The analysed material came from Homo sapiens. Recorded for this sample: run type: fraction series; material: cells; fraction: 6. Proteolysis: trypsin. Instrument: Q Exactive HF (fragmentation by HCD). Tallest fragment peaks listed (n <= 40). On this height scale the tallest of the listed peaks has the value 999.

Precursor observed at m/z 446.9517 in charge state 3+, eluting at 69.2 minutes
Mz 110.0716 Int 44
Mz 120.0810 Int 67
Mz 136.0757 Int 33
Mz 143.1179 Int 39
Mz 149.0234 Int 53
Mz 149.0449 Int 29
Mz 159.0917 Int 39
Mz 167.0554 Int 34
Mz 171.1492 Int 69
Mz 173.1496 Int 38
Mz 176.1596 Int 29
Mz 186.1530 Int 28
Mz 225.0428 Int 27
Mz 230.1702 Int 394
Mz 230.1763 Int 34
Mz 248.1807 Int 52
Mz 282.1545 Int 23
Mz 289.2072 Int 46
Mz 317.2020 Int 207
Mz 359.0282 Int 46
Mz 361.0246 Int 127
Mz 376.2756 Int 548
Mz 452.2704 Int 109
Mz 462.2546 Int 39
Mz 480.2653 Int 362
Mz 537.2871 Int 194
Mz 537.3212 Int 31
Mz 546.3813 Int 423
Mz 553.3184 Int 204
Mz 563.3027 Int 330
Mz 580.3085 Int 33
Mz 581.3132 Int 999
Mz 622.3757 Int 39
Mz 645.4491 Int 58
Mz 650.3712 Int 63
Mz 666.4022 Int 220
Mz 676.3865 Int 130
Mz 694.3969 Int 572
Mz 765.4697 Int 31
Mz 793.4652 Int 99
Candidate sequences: {"[+229.1629]-SYTLVVAK[+229.1629]": 0.99}
Mods: a TMT 6/10/11-plex tag on the N-terminus and a TMT 6/10/11-plex tag on K8
Monoisotopic mass: 1337.8324 Da
Error: +0.6 ppm
From protein: Band 4.1-like protein 2 (EPB41L2, O43491)
Protein's organism: Homo sapiens
Measured neutral mass: 1337.833 Da
Order not shown by the fragments: V6-A7
Peak assignments:
| m/z | ion |
|---|---|
| 136.0757 | imm. Y |
| 230.1702 | whole tag |
| 289.2072 | a1 |
| 317.2020 | b1 |
| 376.2756 | y1 |
| 452.2704 | a2 |
| 462.2546 | b2-H2O |
| 480.2653 | b2 |
| 546.3813 | y3 |
| 553.3184 | a3 |
| 563.3027 | b3-H2O |
| 581.3132 | b3 |
| 645.4491 | y4 |
| 666.4022 | a4 |
| 676.3865 | b4-H2O |
| 694.3969 | b4 |
| 765.4697 | a5 |
| 793.4652 | b5 |